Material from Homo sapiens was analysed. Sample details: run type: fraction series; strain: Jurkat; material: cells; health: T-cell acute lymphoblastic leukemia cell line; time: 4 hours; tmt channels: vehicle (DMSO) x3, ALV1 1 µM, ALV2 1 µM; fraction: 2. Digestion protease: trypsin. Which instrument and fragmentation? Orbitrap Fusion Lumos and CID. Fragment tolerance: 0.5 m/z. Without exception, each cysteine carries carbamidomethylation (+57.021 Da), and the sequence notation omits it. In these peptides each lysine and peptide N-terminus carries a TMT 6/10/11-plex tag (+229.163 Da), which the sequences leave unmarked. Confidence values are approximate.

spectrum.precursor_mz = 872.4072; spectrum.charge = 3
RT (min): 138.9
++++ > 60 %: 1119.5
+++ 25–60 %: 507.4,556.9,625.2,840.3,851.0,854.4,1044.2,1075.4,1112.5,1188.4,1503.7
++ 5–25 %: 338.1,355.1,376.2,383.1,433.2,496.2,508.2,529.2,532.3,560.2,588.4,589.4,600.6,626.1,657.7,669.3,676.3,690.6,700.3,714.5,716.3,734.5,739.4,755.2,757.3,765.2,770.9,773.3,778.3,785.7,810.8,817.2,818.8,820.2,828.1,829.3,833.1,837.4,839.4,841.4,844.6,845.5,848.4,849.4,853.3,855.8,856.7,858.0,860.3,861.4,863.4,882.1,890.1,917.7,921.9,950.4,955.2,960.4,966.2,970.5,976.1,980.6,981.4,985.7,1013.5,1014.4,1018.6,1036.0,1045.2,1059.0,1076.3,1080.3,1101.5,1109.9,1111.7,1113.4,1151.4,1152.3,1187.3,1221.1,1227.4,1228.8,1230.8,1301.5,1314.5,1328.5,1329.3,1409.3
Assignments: 529.2 is y4; 676.3 is y5; 1112.5 is y9; 556.9 is y9++; 1227.4 is y10; 1314.5 is y11; 657.7 is y11++; 714.5 is y12++; 770.9 is y13++; 950.4 is y16++; 716.3 is b4; 960.4 is b6; 1075.4 is b7; 1188.4 is b8; 1301.5 is b9; 1503.7 is b11; 970.5 is b15++; 1044.2 is b16++; 1221.1 is b19++; 1076.3 is b7 M+1; 1113.4 is y9 M+1
Leading candidate: EELDEDDIISDPDSHFPAWR
Confidence: 99%
Molecular formula: C112[13C]4H168N27[15N]O41
Calculated monoisotopic mass: 2614.2026 Da
Precursor error: -1.1 ppm
Backbone bonds with an ion: 10 of 19
Source protein: Putative RNA polymerase II subunit B1 CTD phosphatase RPAP2 (RPAP2, Q8IXW5)
Protein positions: 405-424
Species: Homo sapiens